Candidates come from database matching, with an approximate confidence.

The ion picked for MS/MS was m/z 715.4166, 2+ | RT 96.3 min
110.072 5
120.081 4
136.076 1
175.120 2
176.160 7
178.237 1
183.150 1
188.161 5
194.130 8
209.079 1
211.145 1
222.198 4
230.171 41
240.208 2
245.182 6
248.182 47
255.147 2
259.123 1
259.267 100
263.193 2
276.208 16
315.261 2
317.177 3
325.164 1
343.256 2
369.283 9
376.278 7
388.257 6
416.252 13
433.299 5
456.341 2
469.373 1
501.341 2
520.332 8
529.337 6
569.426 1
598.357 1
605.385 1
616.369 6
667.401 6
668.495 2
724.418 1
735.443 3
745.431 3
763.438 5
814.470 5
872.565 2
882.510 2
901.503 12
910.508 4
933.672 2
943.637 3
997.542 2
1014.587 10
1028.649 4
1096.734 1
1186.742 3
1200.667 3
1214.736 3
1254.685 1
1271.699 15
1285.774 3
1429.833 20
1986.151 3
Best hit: (tmt)-WLSFFSGK(tmt)
Match confidence: almost certain, 99%
Also possible: -
Monoisotopic mass: 1428.8171 Da
Error: +1.1 ppm
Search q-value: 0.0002
Taxon: Bacillus subtilis
Precursor neutral mass: 1428.819 Da
Marked peaks: {"Imm-F": 120.081, "intact tag": 230.171, "y1": 376.278, "a1": 388.257, "b1": 416.252, "y2": 433.299, "a2": 501.341, "y3": 520.332, "b2": 529.337, "b3-H2O": 598.357, "b3": 616.369, "y4": 667.401, "a4": 735.443, "b4-H2O": 745.431, "b4": 763.438, "y5": 814.470, "a5": 882.510, "y6": 901.503, "b5": 910.508, "b6": 997.542, "y7": 1014.587, "p": 1429.833}

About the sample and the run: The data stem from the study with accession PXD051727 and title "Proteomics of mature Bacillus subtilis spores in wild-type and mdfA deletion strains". The analysed material came from Bacillus subtilis PY79. Proteolytic enzyme: trypsin. The mass spectrometer used for acquisition was Orbitrap Fusion.